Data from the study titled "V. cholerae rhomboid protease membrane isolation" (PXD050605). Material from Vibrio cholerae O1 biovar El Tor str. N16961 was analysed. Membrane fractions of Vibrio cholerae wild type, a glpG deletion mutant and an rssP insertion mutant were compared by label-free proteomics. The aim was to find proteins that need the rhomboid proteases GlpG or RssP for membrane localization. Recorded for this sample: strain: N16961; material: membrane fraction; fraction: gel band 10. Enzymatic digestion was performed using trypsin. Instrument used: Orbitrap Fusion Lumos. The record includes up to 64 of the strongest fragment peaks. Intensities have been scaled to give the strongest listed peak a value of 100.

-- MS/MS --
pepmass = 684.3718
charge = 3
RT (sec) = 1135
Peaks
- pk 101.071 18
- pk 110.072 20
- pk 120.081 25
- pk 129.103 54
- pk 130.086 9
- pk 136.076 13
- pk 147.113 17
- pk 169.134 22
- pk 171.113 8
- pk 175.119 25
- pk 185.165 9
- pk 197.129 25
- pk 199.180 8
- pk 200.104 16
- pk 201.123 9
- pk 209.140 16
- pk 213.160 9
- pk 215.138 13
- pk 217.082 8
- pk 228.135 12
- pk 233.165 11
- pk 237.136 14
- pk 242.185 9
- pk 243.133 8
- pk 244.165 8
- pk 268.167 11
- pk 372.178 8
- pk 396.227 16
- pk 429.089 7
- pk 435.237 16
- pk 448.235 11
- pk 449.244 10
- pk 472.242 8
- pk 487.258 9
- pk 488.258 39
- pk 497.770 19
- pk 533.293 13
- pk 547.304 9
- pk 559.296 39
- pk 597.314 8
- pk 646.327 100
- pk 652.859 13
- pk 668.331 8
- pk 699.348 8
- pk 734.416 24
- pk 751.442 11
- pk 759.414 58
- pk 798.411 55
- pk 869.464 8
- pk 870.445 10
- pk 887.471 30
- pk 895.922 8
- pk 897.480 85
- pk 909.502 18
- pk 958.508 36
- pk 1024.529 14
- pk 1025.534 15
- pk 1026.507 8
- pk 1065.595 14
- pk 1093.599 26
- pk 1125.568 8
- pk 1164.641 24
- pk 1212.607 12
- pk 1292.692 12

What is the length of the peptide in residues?
Residues: 20.

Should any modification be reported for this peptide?
Modifications to report: none.

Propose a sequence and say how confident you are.
VGLAGREDVPVAQLSAGQQR
Match confidence: 98%
Competing matches: -

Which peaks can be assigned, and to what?
101.071 (immonium Q), 129.103 (a2), 169.134 (int. VP-CO), 171.113 (int. GL), 175.119 (y1), 197.129 (int. VP), 200.104 (int. AQ), 201.123 (int. LS), 242.185 (a3), 268.167 (int. PVA), 396.227 (int. PVAQ), 435.237 (y8-H2O^2), 449.244 (b9^2), 488.258 (y4), 497.770 (b10^2), 547.304 (b11^2), 559.296 (y5), 646.327 (y6), 759.414 (y7), 798.411 (b8), 869.464 (y8-H2O), 870.445 (y8-NH3), 887.471 (y8), 897.480 (b9), 958.508 (y9), 1093.599 (b11), 1164.641 (b12), 1292.692 (b13)

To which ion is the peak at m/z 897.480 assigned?
m/z 897.480 is assigned as b9, that is, the first 9 residues (VGLAGREDV), charge 1+.